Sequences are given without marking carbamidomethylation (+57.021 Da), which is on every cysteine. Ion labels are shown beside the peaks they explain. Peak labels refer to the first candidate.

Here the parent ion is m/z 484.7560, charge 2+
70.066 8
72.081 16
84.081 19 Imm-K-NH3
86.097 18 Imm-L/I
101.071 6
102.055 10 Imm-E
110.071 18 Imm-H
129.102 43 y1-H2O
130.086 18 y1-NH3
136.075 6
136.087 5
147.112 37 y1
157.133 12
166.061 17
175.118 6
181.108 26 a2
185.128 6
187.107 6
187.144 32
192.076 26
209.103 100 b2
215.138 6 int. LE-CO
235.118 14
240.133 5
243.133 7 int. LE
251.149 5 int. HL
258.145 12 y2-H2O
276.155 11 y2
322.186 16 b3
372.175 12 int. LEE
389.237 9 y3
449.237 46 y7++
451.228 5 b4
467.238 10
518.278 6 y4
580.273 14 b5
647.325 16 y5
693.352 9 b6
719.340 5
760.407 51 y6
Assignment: AHLEELEK [confident]
Mods: none; Formula: C42H69N11O15; Precursor mass error: -0.0 ppm; Matched intensity: 74%; Bonds covered: 7 of 7; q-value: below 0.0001; Precursor neutral mass: 967.497 Da

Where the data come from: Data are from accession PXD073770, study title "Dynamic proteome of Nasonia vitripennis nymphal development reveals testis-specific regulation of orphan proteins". The sample under study is from Nasonia vitripennis. Proteins were cut into peptides with trypsin. The measurements were made on Q Exactive HF.